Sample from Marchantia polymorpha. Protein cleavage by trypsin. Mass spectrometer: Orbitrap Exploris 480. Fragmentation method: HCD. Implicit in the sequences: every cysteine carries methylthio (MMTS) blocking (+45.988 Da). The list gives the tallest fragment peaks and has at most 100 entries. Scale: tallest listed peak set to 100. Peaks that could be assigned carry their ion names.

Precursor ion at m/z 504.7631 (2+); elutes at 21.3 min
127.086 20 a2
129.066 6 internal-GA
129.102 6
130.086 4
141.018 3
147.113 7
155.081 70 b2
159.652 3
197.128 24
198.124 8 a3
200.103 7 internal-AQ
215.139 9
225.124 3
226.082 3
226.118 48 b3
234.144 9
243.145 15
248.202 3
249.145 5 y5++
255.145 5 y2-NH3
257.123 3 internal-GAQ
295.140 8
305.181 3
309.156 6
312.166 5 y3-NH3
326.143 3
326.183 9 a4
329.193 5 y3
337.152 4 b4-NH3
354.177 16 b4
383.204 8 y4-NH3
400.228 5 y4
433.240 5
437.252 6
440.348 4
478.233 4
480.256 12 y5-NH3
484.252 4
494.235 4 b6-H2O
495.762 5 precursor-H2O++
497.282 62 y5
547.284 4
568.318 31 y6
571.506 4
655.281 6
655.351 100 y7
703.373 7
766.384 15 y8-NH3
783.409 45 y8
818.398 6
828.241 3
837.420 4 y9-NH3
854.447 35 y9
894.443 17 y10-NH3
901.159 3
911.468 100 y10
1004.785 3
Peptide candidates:
  PGAQSAPAGPR	0.99
Mods: none
Chemical formula: C42H69N15O14
Theoretical neutral mass: 1007.5148 Da
Precursor mass error: -3.2 ppm
Intensity explained: 79%
Cleavages seen: 8 of 10
Protein match: ATP-dependent Clp protease proteolytic subunit (AXG93_4735s1030, A0A176WNJ4)
Residues whose order the peaks leave open: G9-R11